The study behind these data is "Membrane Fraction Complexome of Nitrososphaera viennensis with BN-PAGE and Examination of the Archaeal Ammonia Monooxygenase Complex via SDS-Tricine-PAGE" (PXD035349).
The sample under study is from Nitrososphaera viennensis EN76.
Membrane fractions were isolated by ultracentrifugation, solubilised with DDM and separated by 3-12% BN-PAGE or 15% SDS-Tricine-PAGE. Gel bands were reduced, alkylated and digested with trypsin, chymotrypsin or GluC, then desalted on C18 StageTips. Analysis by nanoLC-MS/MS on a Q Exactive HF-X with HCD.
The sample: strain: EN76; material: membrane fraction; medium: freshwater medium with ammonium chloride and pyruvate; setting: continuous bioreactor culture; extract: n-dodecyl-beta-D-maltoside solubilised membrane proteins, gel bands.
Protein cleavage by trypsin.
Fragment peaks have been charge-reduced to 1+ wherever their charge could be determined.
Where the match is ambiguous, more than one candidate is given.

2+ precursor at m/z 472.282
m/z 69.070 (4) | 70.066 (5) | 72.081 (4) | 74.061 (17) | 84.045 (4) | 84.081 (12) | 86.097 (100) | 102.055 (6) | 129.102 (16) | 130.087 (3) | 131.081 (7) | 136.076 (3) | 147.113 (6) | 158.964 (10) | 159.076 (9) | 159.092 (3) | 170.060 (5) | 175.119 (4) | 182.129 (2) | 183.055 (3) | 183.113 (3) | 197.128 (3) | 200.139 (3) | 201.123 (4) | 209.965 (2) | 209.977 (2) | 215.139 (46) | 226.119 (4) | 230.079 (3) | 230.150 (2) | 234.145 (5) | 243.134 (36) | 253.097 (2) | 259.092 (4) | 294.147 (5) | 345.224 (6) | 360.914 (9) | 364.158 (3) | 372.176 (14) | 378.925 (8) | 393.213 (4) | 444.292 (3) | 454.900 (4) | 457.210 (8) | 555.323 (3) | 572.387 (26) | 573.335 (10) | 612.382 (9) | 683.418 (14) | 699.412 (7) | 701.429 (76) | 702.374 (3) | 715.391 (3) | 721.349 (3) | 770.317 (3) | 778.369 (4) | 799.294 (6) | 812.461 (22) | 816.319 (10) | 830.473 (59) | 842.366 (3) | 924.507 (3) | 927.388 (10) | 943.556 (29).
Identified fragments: 72.08: immonium V, 84.05: immonium E-H2O, 84.08: immonium K-NH3, 86.10: immonium L/I, 102.06: immonium E, 129.10: y1-H2O, 130.09: y1-NH3, 147.11: y1, 215.14: a2, 243.13: b2, 259.09: int(EE), 372.18: b3, 572.39: y5, 683.42: y6-H2O, 701.43: y6, 812.46: y7-H2O, 830.47: y7, 943.56: precursor
Peptide matches: {"IEEVGLRK": 0.99}
PTMs: none | Monoisotopic mass: 942.5498 Da | Bonds covered: 4 of 7 | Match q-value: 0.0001 | Observed mass: 942.549 Da